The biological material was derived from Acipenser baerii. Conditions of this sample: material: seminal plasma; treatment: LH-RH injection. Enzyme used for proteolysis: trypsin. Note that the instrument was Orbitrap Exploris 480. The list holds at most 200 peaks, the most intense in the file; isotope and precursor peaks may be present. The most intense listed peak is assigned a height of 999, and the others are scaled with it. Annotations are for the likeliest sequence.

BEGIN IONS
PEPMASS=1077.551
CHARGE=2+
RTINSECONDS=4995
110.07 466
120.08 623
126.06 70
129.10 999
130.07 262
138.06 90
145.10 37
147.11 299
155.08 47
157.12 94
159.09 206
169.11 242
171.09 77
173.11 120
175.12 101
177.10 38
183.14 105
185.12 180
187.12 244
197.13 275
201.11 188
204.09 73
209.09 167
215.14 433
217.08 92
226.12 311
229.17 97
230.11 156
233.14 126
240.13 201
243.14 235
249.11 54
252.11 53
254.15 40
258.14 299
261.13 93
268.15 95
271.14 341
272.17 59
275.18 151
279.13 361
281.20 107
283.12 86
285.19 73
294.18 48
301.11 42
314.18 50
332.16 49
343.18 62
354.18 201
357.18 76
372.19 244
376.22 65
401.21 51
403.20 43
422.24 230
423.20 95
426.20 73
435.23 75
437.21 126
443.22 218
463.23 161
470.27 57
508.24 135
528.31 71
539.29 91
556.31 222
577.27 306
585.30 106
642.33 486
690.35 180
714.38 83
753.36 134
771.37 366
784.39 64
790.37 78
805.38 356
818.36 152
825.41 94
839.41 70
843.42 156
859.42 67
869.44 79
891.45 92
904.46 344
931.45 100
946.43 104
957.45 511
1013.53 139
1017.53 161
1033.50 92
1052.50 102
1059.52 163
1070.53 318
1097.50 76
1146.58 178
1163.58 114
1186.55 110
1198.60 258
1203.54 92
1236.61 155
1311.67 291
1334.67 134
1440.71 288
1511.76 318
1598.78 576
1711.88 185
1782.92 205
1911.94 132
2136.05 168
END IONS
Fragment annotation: 275.18 is y2 +QK, 422.24 is y3 +F, 585.30 is y4 +Y, 642.33 is y5 +G, 771.37 is y6 +E, 957.45 is y7 +W, 1070.53 is y8 +L, 1198.60 is y9 +Q, 1311.67 is y10 +L, 1440.71 is y11 +E, 1511.76 is y12 +A, 1598.78 is y13 +S, 1711.88 is y14 +L, 1782.92 is y15 +A, 1911.94 is y16 +E, 243.14 is b2 +NK, 372.19 is b3 +E, 443.22 is b4 +A, 556.31 is b5 +L, 714.38 is b7 +SA, 843.42 is b8 +E, 753.36 is y6-H2O, 1052.50 is y8-H2O, 226.12 is b2-NH3, 354.18 is b3-H2O, 426.20 is b4-NH3, 539.29 is b5-NH3, 825.41 is b8-H2O, 931.45 is b16-H2O^2+, 401.21 is int EALS, 120.08 is F immonium, 159.09 is W immonium
Matches:
1. NKEALSAELQLWEGYFQK 99%
Molecular formula: C99H148N24O30 | Matched intensity: 40% | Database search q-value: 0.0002 | Order not fixed by the main ion series: N1-K2, Q17-K18